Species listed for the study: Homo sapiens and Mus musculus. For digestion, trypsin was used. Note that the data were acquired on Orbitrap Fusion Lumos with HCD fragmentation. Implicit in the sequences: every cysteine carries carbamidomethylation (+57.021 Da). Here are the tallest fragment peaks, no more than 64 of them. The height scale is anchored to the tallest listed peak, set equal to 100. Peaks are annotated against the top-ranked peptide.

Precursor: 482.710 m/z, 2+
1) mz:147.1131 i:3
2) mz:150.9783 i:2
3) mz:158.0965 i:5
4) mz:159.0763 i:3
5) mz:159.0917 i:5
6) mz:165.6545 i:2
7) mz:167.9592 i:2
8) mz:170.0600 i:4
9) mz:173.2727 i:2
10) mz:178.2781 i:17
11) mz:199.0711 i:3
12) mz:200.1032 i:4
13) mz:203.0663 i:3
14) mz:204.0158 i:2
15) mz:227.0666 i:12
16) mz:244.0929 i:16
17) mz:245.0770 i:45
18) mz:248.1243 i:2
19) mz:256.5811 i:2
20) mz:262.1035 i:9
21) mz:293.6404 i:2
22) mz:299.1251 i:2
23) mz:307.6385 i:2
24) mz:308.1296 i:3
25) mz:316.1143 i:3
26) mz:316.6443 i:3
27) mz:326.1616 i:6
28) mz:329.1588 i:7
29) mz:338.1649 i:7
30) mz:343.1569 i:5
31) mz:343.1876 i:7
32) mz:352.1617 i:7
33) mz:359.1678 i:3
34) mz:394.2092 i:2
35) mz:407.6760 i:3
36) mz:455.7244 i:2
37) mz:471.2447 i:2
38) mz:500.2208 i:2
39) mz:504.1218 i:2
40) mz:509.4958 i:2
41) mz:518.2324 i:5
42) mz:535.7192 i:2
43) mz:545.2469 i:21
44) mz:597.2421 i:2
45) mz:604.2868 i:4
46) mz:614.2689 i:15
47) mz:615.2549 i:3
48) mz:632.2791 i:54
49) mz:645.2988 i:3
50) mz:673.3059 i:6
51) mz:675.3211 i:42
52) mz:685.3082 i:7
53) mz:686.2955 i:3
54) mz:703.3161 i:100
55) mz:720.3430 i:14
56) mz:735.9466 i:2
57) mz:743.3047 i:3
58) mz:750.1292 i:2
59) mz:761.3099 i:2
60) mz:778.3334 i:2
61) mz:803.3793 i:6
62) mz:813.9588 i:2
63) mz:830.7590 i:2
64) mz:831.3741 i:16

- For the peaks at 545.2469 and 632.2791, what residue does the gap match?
  The distance between the peaks is 87.0322, which fits the residue mass of serine (S), 87.0320.

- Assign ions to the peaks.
  262.1035	y2 +QD
778.3334	y7
343.1876	b2 +WR
545.2469	b4 +SD
632.2791	b5 +S
316.6443	b5^2
703.3161	b6 +A
352.1617	b6^2
831.3741	b7 +Q
244.0929	y2-H2O
245.0770	y2-NH3
316.1143	y3-NH3
761.3099	y7-NH3
326.1616	b2-NH3
614.2689	b5-H2O
615.2549	b5-NH3
307.6385	b5-H2O^2
308.1296	b5-NH3^2
685.3082	b6-H2O
686.2955	b6-NH3
343.1569	b6-H2O^2
407.6760	b7-NH3^2
604.2868	a5
675.3211	a6
803.3793	a7
159.0763	SA internal
200.1032	AQ internal
203.0663	SD internal
359.1678	RSD internal
159.0917	immonium W

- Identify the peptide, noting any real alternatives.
  WRSDSAQD
Est. probability: 0.99

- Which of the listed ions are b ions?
  b2, b4, b5, b6 and b7.

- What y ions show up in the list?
  y2 and y7.

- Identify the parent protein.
  Autophagy-related protein 2 homolog A (ATG2A, Q2TAZ0, Homo sapiens), residues 1931 to 1938.